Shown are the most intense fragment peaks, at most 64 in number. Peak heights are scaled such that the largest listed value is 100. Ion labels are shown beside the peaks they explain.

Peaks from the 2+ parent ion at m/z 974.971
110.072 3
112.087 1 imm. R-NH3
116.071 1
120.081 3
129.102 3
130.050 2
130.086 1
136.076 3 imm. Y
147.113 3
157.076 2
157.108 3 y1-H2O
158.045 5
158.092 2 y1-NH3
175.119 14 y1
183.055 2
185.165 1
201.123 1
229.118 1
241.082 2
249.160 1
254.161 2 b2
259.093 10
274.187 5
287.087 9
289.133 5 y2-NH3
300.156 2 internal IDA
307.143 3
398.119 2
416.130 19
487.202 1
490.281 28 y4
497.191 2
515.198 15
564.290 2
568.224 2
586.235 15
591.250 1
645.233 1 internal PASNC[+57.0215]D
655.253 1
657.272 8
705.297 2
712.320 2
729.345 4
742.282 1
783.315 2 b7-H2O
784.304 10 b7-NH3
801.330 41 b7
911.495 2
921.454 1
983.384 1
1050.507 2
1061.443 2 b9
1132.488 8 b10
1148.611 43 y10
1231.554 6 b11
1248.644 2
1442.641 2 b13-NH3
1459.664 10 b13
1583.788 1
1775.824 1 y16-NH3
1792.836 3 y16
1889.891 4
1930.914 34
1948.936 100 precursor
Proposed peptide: RPASNC[+57.0215]DPYAVIDALMR
Certainty: secure
Calculated mass: 1947.9295 Da
Explained intensity: 61%
Bonds covered: 8 of 16
Residues whose order the peaks leave open: A3-D7, P8-Y9, I12-D13, A14-M16

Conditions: Species listed for the study: Spodoptera frugiperda and Trichoplusia ni. Conditions of this sample: strain: Sf21; material: cells; extract: tryptic peptides, high pH reversed-phase prefractionated; method: MaxQuant Andromeda peak list, HCD FTMS. Proteolysis: trypsin. Charge deconvolution was applied to those fragments whose charge was readable.